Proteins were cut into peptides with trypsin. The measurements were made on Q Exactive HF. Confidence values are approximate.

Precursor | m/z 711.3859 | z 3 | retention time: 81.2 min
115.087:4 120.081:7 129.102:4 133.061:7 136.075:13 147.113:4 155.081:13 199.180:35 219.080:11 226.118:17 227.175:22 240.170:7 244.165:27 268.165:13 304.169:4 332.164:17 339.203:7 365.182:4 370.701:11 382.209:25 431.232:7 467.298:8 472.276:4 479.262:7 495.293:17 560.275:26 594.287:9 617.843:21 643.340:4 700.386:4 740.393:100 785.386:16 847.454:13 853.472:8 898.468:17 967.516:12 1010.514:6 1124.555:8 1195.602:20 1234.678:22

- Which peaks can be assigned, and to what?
  129.102 -> y1-H2O | 147.113 -> y1 | 155.081 -> b2-CH4SO | 219.080 -> b2 | 226.118 -> PQ internal | 268.165 -> b3-CH4SO | 304.169 -> a3 | 332.164 -> b3 | 339.203 -> PQI internal | 370.701 -> y7++ | 382.209 -> PGIN internal | 431.232 -> b4 | 479.262 -> PPNVA internal | 495.293 -> PGINI internal | 560.275 -> b5 | 594.287 -> PPNVAD internal | 617.843 -> y12++ | 643.340 -> y6 | 740.393 -> y7 | 785.386 -> b7 | 853.472 -> y8 | 898.468 -> b8 | 967.516 -> y9 | 1234.678 -> y12

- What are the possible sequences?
  1. M[+15.9949]ALVEPQIPGINIPPNVADK (prob. 0.99)

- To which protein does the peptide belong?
  Exosome complex exonuclease RRP44 (Dis3, Q9CSH3), residues 925 to 944.

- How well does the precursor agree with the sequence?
  m/z calculated: 711.3855. Resulting error: +0.5 ppm.

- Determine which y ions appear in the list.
  y1, y6, y7, y8, y9 and y12.

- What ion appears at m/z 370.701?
  Assignment for m/z 370.701: y7++, i.e. the last 7 residues (PPNVADK), charge 2+.